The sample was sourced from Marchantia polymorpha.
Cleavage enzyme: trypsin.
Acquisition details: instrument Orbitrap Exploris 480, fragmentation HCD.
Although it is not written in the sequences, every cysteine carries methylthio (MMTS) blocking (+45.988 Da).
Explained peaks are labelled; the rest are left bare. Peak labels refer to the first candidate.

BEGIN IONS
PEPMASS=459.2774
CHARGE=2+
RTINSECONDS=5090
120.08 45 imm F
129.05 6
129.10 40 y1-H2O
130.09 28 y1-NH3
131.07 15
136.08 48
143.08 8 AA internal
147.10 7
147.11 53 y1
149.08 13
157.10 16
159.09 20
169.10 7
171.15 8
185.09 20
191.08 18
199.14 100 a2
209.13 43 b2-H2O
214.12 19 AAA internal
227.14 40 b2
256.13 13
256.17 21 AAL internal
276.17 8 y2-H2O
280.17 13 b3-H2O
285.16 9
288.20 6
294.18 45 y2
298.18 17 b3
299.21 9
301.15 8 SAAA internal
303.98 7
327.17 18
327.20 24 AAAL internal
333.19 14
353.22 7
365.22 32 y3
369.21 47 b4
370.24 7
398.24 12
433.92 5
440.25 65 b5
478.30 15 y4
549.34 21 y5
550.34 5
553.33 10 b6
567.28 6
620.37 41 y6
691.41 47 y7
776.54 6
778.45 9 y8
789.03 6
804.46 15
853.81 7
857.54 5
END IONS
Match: [+26.0157]-ISAAALAFK (strong)
Precursor error: +2.2 ppm
Share of listed intensity explained: 70%
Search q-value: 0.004
Protein: dynamin GTPase (AXG93_1838s1110, A0A176WGT2)
Protein positions: 662-670
Order not shown by the fragments: none